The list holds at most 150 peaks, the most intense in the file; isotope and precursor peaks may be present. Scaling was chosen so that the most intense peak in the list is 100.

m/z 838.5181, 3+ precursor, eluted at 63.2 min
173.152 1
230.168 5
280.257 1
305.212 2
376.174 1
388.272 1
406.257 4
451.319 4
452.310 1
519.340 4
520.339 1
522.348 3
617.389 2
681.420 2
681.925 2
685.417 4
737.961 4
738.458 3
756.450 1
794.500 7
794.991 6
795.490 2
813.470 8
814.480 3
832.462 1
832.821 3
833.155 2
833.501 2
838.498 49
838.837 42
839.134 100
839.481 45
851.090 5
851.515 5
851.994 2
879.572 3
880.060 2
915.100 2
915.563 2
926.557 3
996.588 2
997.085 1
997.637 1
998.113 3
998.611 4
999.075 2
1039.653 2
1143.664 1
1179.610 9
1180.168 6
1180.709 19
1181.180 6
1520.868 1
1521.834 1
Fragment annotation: 451.319: y(1) +K(tmtpro); 522.348: y(2) +A; 685.417: y(3) +Y; 756.450: y(4) +A; 813.470: y(5) +G; 926.557: y(6) +I; 1039.653: y(7) +L; 998.113: y(13)^2+; 406.257: b(1) +(tmtpro)-T; 519.340: b(2) +I; 617.389: b(6)^2+; 681.420: b(7)^2+ +Q; 737.961: b(8)^2+ +L; 794.500: b(9)^2+ +L; 879.572: b(11)^2+ +IG; 996.588: b(13)^2+ +AY; 305.212: whole tag; 520.339: b(2) isotope; 681.925: b(7)^2+ isotope; 738.458: b(8)^2+ isotope; 814.480: y(5) isotope; 997.085: b(13)^2+ isotope; 998.611: y(13)^2+ isotope
Candidate sequences:
* (tmtpro)-TIPGK(tmtpro)QQLLIGAYAK(tmtpro)	almost certain
PTMs: a TMTpro tag on the N-terminus, a TMTpro tag on K5 and a TMTpro tag on K15
Precursor mass error: -9.5 ppm
Bonds covered: 11 of 14
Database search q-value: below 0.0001
Observed mass: 2512.532 Da
Order not shown by the fragments: P3-Q6

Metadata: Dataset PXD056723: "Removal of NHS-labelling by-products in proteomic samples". The study covers Homo sapiens and Bos taurus. The sample: strain: Expi293; material: cell line tryptic peptides; treatment: Tris quench. Enzyme used for proteolysis: trypsin. MS2 spectra: HCD, acquired on Orbitrap Ascend.